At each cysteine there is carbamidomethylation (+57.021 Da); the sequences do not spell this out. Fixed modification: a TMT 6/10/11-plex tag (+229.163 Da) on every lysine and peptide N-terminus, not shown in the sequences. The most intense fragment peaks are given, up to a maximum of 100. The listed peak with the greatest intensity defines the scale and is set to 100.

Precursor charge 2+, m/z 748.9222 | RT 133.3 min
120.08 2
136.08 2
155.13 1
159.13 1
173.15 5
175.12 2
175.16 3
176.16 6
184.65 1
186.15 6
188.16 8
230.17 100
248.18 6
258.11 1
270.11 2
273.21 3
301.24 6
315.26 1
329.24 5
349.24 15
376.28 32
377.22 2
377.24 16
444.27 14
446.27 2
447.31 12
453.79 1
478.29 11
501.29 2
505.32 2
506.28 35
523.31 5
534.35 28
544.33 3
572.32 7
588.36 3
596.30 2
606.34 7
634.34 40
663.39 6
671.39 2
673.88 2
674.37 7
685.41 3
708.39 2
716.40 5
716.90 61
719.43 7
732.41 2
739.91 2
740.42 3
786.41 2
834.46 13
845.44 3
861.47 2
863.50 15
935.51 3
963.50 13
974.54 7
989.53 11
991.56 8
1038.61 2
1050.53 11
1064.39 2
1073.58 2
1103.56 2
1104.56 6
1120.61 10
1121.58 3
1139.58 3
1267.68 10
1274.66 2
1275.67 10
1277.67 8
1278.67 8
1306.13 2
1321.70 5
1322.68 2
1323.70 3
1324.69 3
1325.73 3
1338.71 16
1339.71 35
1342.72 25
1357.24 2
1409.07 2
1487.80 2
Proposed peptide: FEQLSESAK
Probability correct: 99%
Modifications: only the fixed ones | Molecular formula: C61[13C]8H111N13[15N]2O21 | Monoisotopic mass: 1495.8288 Da | Precursor mass error: +0.7 ppm | Intensity explained: 52% | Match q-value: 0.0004 | Protein: Sorting nexin-5 (SNX5, Q9Y5X3) | Order taken from the database: L4-S5
Matched peaks: 120.08 is F immonium; 230.17 is tag ion; 349.24 is a1; 376.28 is y1; 377.24 is b1; 447.31 is y2; 478.29 is a2; 506.28 is b2; 534.35 is y3; 606.34 is a3; 634.34 is b3; 663.39 is y4; 732.41 is y5-H2O; 739.91 is p-H2O++; 740.42 is p-NH3++; 834.46 is b5; 863.50 is y6; 935.51 is a6; 963.50 is b6; 974.54 is y7-NH3; 991.56 is y7; 1050.53 is b7; 1103.56 is b8-H2O; 1120.61 is y8; 1121.58 is b8

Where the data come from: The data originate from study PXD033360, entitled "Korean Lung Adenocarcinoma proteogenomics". Sample source (organism): Homo sapiens. Sample details: material: lung tissue; clinical group: never-smoker lung adenocarcinoma without EGFR or ALK alteration; extract: tryptic peptides, high-pH reversed-phase fraction, global proteome; fraction: 18. Cleavage enzyme: trypsin. Spectra were recorded on Q Exactive using HCD fragmentation.